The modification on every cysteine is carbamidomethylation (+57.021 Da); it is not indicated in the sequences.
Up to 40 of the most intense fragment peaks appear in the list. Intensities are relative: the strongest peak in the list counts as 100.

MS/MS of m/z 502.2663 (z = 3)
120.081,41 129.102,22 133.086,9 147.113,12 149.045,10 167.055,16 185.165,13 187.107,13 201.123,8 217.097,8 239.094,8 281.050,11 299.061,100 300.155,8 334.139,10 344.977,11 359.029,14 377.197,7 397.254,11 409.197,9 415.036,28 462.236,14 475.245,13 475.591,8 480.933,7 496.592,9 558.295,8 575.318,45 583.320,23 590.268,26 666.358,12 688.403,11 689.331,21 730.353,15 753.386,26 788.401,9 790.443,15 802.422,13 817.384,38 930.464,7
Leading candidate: KFADILSM[Oxidation]ADHLK 0.99
Mods: oxidation on M8 | Chemical formula: C67H109N17O20S | Precursor mass error: +1.0 ppm | Share of listed intensity explained: 48% | Cleavages seen: 7 of 12 | Organism: Homo sapiens
Matched peaks:
mz,ion
120.08,Imm-F
129.10,y1-H2O+
147.11,y1+
300.16,internal ADI
334.14,internal FAD
377.20,y7-CH4SO++
397.25,y3+
409.20,y7++
462.24,b4+
480.93,precursor-CH4SO+++
496.59,precursor-NH3+++
558.30,b5-NH3+
575.32,b5+
583.32,y5+
666.36,y6-CH4SO+
688.40,b6+
730.35,y6+
753.39,y7-CH4SO+
817.38,y7+
930.46,y8+

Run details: The sample was prepared from Homo sapiens. Fragmentation type: HCD.